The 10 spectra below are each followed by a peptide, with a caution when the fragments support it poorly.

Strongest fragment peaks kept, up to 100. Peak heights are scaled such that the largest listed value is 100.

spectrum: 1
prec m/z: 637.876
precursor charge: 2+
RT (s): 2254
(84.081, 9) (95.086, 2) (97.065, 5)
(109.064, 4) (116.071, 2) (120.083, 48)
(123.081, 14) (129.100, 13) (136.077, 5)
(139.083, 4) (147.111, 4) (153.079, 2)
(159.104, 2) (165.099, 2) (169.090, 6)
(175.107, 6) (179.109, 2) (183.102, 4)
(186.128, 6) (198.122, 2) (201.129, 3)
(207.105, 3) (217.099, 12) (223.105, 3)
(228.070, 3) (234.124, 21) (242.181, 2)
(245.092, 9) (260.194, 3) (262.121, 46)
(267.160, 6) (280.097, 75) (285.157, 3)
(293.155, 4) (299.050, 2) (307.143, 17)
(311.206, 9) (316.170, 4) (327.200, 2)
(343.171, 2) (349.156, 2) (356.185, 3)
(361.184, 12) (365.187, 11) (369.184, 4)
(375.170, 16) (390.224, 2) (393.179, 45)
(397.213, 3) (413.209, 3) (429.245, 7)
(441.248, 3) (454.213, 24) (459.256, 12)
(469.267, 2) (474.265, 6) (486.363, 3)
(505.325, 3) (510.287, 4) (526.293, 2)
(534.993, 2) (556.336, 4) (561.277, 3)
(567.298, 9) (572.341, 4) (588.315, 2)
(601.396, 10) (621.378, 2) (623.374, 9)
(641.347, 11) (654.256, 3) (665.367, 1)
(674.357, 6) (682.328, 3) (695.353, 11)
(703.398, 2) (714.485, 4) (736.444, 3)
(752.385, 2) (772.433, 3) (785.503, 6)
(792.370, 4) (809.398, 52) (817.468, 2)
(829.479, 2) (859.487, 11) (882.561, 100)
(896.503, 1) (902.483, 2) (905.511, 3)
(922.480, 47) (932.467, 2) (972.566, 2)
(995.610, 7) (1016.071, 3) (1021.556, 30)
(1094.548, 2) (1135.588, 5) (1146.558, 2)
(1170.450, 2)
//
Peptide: none found

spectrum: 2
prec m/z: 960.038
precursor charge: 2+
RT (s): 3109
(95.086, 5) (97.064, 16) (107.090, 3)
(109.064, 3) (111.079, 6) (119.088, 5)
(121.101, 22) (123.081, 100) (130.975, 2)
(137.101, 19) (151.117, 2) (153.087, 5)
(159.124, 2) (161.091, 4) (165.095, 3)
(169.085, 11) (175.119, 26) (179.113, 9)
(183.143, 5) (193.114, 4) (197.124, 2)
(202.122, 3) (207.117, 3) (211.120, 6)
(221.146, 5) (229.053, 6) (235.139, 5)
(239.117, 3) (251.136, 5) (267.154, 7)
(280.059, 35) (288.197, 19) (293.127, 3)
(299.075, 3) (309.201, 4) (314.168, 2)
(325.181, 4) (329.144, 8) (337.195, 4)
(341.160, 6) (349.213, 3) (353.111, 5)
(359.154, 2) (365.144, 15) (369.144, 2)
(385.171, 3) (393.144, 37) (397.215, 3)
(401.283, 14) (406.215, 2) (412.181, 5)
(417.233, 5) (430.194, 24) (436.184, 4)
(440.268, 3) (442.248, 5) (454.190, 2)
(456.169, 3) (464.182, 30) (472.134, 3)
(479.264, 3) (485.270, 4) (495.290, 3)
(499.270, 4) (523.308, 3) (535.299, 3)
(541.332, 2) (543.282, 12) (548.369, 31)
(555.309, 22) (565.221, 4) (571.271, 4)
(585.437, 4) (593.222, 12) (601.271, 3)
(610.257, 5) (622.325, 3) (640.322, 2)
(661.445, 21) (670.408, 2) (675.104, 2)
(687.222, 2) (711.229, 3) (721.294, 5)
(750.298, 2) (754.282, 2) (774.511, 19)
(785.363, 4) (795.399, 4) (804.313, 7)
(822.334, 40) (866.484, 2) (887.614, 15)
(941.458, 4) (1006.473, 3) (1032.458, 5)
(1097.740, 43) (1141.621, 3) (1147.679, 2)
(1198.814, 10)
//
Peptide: C(+47.98)GAIAEQTPILLLFLLR [85%]
Backbone bonds with an ion: 12 of 16 | Species: Homo sapiens | Order taken from the database: C1-A3, P9-I10, L13-F14
What each peak is:
* 175.119 = y1
* 280.059 = b3
* 288.197 = y2
* 314.168 = int. IAE
* 329.144 = int. AEQ
* 359.154 = int. EQT
* 393.144 = b4
* 401.283 = y3
* 430.194 = int. AEQT
* 436.184 = a5
* 464.182 = b5
* 593.222 = b6
* 661.445 = y5
* 721.294 = b7
* 774.511 = y6
* 804.313 = b8-H2O
* 822.334 = b8
* 887.614 = y7
* 1032.458 = b10
* 1097.740 = y9
* 1198.814 = y10

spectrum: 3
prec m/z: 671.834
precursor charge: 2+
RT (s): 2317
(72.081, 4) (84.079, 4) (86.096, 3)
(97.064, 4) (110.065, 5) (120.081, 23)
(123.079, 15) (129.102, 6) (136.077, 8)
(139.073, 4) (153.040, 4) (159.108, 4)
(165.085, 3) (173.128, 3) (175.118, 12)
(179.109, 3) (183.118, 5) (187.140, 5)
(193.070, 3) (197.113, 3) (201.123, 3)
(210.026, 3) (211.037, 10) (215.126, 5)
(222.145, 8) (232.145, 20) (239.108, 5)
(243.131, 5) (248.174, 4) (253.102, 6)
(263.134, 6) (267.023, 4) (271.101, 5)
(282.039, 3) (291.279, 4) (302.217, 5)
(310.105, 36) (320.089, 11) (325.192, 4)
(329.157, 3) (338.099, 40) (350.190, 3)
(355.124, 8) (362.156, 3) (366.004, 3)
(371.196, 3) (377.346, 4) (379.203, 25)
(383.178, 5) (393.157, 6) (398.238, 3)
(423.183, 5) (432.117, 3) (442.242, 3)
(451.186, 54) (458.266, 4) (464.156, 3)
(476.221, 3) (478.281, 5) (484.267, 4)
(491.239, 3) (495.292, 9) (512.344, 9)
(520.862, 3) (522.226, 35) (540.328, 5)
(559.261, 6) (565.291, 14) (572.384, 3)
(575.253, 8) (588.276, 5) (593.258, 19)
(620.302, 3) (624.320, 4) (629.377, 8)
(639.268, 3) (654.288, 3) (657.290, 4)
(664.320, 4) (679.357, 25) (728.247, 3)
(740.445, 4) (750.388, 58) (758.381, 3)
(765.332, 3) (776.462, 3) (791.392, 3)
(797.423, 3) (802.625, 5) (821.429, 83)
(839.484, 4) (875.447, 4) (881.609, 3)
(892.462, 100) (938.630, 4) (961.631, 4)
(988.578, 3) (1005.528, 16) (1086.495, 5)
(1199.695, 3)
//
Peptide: C(+47.98)SVLAAANSVFGR [80%]
What each peak is:
* 72.081 = imm(V)
* 86.096 = imm(L/I)
* 120.081 = imm(F)
* 175.118 = y1
* 211.037 = a2
* 310.105 = a3
* 320.089 = b3-H2O
* 338.099 = b3
* 379.203 = y3
* 451.186 = b4
* 478.281 = y4
* 522.226 = b5
* 575.253 = b6-H2O
* 593.258 = b6
* 679.357 = y6
* 750.388 = y7
* 821.429 = y8
* 875.447 = y9-NH3
* 892.462 = y9
* 1005.528 = y10

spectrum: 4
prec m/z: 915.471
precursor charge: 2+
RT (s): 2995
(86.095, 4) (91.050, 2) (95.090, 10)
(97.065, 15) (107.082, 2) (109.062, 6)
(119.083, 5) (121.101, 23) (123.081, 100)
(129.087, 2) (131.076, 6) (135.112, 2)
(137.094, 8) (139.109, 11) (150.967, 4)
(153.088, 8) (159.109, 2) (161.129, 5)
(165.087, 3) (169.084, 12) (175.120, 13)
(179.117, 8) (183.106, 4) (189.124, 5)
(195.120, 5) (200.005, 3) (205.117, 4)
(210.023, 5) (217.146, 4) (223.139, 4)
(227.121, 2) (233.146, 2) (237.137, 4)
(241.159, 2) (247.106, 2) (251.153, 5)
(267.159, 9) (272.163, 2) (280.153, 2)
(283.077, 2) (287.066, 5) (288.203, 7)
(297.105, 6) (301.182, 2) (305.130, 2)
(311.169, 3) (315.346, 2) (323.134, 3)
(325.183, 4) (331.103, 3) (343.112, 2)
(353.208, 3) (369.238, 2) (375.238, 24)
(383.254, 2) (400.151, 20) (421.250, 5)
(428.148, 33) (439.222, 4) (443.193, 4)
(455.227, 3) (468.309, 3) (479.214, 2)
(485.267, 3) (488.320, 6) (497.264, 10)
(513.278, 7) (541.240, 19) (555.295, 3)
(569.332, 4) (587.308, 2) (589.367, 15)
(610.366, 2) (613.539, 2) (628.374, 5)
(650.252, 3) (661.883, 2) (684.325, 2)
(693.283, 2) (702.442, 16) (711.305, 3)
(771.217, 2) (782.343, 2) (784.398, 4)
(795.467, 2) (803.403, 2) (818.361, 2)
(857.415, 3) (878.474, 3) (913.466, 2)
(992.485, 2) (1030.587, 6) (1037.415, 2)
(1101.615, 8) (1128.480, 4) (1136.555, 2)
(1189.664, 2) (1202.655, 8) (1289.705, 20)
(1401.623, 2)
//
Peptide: C(+47.98)YILSTADNVLTLSLR [85%]
Backbone bonds with an ion: 11 of 15 | Species: Homo sapiens | Order taken from the database: C1-I3, D8-V10
What each peak is:
* 86.095 = imm(L/I)
* 175.120 = y1
* 287.066 = a2
* 288.203 = y2
* 375.238 = y3
* 400.151 = a3
* 428.148 = b3
* 488.320 = y4
* 541.240 = b4
* 589.367 = y5
* 702.442 = y6
* 711.305 = b6-H2O
* 782.343 = b7-H2O
* 1030.587 = y9
* 1101.615 = y10
* 1128.480 = b10
* 1202.655 = y11
* 1289.705 = y12

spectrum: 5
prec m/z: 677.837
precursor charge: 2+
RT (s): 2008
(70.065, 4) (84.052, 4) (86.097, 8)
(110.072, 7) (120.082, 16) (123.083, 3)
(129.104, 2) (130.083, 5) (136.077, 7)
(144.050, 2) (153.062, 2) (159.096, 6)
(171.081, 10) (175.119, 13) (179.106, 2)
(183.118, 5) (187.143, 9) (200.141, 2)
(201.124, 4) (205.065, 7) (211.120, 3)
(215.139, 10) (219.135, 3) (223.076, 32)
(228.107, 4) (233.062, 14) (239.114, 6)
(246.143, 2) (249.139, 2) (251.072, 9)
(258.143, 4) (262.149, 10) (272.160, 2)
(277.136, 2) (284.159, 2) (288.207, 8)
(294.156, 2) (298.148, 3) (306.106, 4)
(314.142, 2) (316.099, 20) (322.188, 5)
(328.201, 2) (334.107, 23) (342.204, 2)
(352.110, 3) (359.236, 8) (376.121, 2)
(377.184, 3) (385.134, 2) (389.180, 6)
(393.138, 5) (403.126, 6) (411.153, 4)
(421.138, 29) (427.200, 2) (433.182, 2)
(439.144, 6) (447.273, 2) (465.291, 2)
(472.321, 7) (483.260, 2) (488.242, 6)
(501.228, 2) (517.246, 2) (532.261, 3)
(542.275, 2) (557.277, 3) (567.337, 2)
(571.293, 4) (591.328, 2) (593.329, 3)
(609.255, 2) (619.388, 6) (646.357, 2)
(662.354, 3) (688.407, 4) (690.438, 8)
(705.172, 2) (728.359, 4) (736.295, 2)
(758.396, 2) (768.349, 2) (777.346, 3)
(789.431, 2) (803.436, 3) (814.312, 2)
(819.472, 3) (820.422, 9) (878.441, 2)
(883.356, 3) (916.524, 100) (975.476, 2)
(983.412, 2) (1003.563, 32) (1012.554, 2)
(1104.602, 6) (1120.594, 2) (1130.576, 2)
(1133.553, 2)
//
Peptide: M(+31.99)STSPEAFLALR [85%]
Backbone bonds with an ion: 10 of 11 | Species: Homo sapiens | Order taken from the database: M1-S2
What each peak is:
* 70.065 = imm(P)
* 86.097 = imm(L/I)
* 120.082 = imm(F)
* 175.119 = y1
* 223.076 = a2
* 233.062 = b2-H2O
* 251.072 = b2
* 288.207 = y2
* 334.107 = b3-H2O
* 352.110 = b3
* 359.236 = y3
* 411.153 = a4
* 421.138 = b4-H2O
* 439.144 = b4
* 472.321 = y4
* 619.388 = y5
* 690.438 = y6
* 736.295 = b7
* 819.472 = y7
* 883.356 = b8
* 916.524 = y8
* 1003.563 = y9
* 1104.602 = y10

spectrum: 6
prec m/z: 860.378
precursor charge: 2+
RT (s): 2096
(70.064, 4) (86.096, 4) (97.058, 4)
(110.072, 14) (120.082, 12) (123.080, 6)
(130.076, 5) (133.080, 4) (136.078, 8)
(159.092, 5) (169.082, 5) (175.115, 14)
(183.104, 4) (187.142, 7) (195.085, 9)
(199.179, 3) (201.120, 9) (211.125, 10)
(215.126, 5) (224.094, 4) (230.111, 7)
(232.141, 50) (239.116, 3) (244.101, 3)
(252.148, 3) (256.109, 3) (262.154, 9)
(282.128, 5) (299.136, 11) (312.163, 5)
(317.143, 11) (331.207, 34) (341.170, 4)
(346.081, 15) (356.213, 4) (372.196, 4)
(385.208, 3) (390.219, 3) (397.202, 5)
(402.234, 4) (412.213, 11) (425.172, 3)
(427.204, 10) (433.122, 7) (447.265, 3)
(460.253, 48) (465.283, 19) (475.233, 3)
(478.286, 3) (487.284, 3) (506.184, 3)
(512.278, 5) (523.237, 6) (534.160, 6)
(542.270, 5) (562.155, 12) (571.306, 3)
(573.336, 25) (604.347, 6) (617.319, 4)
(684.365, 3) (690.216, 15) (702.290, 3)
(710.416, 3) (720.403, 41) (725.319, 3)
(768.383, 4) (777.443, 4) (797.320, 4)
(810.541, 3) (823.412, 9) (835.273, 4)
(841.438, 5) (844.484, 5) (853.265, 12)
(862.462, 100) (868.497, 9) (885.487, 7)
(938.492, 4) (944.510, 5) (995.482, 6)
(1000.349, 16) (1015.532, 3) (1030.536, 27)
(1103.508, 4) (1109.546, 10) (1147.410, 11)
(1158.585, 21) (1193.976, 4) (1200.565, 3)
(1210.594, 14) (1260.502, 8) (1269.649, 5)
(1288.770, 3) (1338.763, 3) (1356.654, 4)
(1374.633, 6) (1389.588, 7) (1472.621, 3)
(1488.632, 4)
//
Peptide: C(+47.98)GHSEQYFFLEVGR [85%]
Backbone bonds with an ion: 9 of 13 | Species: Homo sapiens | Order taken from the database: C1-H3, S4-E5, G13-R14
What each peak is:
* 86.096 = imm(L/I)
* 110.072 = imm(H)
* 120.082 = imm(F)
* 136.078 = imm(Y)
* 232.141 = y2
* 331.207 = y3
* 346.081 = b3
* 460.253 = y4
* 534.160 = a5
* 562.155 = b5
* 573.336 = y5
* 690.216 = b6
* 720.403 = y6
* 835.273 = b7-H2O
* 853.265 = b7
* 1000.349 = b8
* 1030.536 = y8
* 1147.410 = b9
* 1158.585 = y9
* 1260.502 = b10
* 1356.654 = y11-H2O
* 1488.632 = b12

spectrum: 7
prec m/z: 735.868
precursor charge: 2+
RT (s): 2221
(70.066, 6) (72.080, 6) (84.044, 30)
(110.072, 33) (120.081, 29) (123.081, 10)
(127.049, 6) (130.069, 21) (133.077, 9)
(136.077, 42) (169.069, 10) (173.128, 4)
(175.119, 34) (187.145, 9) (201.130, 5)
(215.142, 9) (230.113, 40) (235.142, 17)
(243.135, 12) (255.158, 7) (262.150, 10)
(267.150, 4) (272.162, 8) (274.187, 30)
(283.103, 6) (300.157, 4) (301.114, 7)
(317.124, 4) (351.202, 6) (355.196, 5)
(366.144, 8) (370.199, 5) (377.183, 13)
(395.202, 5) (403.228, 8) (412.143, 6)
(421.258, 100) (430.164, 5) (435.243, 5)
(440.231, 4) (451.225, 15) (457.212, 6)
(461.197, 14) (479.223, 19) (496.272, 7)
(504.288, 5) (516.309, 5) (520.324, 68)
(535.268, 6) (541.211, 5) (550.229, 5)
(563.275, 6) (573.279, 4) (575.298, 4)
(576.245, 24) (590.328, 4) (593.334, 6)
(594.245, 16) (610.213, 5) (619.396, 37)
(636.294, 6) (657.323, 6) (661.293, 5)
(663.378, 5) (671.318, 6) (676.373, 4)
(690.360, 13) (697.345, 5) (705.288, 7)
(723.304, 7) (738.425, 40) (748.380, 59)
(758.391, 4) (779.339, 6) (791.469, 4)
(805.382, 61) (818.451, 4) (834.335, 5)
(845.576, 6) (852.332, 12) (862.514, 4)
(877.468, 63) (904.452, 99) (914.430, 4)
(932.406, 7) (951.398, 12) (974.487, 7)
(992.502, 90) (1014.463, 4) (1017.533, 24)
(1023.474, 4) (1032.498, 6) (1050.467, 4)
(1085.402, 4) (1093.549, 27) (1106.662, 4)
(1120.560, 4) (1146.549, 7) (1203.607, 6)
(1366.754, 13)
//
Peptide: LC(+47.98)LTDEEVVFVR [85%]
Backbone bonds with an ion: 8 of 11 | Species: Homo sapiens | Order taken from the database: L1-L3
What each peak is:
* 72.080 = imm(V)
* 84.044 = imm(E-H2O)
* 120.081 = imm(F)
* 175.119 = y1
* 274.187 = y2
* 421.258 = y3
* 451.225 = a4
* 461.197 = b4-H2O
* 479.223 = b4
* 520.324 = y4
* 594.245 = b5
* 619.396 = y5
* 705.288 = b6-H2O
* 834.335 = b7-H2O
* 852.332 = b7
* 877.468 = y7
* 951.398 = b8
* 974.487 = y8-H2O
* 992.502 = y8
* 1050.467 = b9
* 1093.549 = y9

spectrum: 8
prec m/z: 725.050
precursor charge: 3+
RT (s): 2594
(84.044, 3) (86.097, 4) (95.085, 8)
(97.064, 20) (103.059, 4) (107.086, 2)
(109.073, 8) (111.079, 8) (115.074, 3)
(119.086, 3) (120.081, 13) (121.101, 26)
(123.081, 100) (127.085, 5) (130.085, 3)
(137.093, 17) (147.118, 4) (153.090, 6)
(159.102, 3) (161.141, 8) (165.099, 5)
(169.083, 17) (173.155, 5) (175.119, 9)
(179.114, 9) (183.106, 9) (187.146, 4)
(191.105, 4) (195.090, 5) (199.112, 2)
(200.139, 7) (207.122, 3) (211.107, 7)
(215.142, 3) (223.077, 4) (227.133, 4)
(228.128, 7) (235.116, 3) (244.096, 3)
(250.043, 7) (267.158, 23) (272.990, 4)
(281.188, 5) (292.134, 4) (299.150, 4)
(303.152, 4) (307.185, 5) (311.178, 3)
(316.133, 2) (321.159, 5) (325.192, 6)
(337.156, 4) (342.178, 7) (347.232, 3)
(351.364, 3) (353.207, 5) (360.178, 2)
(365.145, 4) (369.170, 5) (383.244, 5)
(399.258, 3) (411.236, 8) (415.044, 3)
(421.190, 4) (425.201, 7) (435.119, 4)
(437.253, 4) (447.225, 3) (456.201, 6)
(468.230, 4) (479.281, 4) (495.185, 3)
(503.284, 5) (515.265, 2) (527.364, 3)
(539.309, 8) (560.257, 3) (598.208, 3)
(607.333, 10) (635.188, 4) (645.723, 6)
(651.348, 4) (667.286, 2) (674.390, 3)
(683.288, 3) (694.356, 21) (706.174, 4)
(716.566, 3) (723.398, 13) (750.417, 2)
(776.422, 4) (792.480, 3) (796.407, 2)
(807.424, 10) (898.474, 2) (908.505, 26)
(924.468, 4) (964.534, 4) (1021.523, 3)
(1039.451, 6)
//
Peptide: NLNPEDIDQLITISGM(+31.99)VIR [40%]
What each peak is:
* 84.044 = imm(E-H2O)
* 86.097 = imm(L/I)
* 175.119 = y1
* 200.139 = a2
* 211.107 = b2-NH3
* 342.178 = b3
* 607.333 = y5
* 683.288 = b6
* 694.356 = y6
* 807.424 = y7
* 908.505 = y8
* 1021.523 = y18-NH3 2+
* 1039.451 = b9

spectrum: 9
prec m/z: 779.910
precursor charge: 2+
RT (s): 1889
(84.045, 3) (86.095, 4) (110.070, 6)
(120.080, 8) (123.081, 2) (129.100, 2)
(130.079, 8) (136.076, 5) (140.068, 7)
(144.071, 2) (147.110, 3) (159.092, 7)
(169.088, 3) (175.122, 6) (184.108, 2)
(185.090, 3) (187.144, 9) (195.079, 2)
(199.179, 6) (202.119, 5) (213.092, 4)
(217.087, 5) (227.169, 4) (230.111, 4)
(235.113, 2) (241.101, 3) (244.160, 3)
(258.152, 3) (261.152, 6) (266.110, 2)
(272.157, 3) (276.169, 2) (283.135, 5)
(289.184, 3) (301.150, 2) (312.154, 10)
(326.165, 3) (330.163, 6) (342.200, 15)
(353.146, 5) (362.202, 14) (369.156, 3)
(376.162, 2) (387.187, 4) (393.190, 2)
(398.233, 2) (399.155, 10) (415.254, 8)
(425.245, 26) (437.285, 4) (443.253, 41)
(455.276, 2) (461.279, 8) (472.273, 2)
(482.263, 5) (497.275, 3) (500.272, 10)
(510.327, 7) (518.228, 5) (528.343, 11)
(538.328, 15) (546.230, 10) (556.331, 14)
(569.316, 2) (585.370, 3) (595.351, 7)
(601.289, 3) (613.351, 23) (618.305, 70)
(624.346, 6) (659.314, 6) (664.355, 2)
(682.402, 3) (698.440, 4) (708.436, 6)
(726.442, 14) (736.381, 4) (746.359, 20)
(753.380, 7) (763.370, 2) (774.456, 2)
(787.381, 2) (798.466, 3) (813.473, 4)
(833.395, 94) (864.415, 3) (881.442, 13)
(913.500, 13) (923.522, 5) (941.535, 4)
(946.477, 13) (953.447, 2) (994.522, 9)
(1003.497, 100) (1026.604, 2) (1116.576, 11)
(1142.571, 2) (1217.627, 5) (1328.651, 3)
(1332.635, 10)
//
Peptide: LLDTIGISQPQW(+31.99)R [90%]
Backbone bonds with an ion: 10 of 12 | Species: Homo sapiens | Order taken from the database: P10-Q11
What each peak is:
* 84.045 = imm(Q-NH3)
* 86.095 = imm(L/I)
* 159.092 = imm(W)
* 175.122 = y1
* 199.179 = a2
* 342.200 = b3
* 376.162 = y2-NH3
* 387.187 = int. DTIG
* 393.190 = y2
* 415.254 = a4
* 425.245 = b4-H2O
* 443.253 = b4
* 528.343 = a5
* 538.328 = b5-H2O
* 556.331 = b5
* 595.351 = b6-H2O
* 613.351 = b6
* 618.305 = y4
* 708.436 = b7-H2O
* 726.442 = b7
* 746.359 = y5
* 813.473 = b8
* 833.395 = y6
* 923.522 = b9-H2O
* 941.535 = b9
* 946.477 = y7
* 1003.497 = y8
* 1116.576 = y9
* 1217.627 = y10
* 1332.635 = y11

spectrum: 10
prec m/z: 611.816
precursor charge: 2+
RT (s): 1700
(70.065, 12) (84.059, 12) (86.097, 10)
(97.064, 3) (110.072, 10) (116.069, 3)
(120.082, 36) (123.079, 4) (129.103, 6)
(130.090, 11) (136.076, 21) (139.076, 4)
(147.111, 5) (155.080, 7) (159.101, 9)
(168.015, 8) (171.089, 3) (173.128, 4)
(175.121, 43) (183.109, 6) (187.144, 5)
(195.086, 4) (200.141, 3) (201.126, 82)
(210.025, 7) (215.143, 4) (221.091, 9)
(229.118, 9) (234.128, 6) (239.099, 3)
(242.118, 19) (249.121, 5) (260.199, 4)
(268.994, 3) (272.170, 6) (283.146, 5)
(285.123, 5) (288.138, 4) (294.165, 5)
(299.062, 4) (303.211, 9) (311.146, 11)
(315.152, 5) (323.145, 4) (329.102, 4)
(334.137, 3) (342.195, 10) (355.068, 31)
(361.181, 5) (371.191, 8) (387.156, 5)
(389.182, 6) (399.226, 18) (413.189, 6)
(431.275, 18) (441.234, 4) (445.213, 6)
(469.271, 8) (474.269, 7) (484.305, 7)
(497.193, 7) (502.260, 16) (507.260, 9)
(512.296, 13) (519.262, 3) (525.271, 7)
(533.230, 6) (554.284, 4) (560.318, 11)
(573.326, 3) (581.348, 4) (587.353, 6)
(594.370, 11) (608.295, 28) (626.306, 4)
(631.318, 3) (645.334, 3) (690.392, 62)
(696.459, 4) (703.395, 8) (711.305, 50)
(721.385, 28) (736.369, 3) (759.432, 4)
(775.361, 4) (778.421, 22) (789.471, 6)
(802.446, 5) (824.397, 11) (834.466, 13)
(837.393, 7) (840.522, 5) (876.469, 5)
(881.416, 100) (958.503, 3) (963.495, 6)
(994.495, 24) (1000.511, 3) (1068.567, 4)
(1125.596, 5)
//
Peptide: DLLGLC(+47.98)EQKR [90%]
Backbone bonds with an ion: 8 of 9 | Species: Homo sapiens | Order taken from the database: D1-L2
What each peak is:
* 86.097 = imm(L/I)
* 175.121 = y1
* 201.126 = a2
* 229.118 = b2
* 303.211 = y2
* 399.226 = b4
* 431.275 = y3
* 560.318 = y4
* 711.305 = y5
* 824.397 = y6
* 881.416 = y7
* 994.495 = y8

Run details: The origin of the sample is Homo sapiens. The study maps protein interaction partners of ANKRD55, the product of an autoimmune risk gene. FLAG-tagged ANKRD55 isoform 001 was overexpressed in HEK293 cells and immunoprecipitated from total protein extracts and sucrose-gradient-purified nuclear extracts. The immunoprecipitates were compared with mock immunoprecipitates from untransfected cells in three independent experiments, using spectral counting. FLAG immunoprecipitation; SDS-PAGE with SYPRO Ruby staining; whole lanes cut into gel pieces; in-gel trypsin digestion; nanoAcquity UPLC with BEH130 C18 column, 60 min gradient; LTQ Orbitrap XL DDA with CID top 6; some samples TiO2 phosphopeptide enrichment. Experimental condition: strain: HEK293; material: cells; genotype: overexpression of FLAG-ANKRD55 isoform 001; extract: total protein extract, FLAG immunoprecipitate; method: nanoLC-MS/MS, LTQ Orbitrap XL, DDA CID. The enzyme used for digestion was trypsin. Fragmentation technique: CID.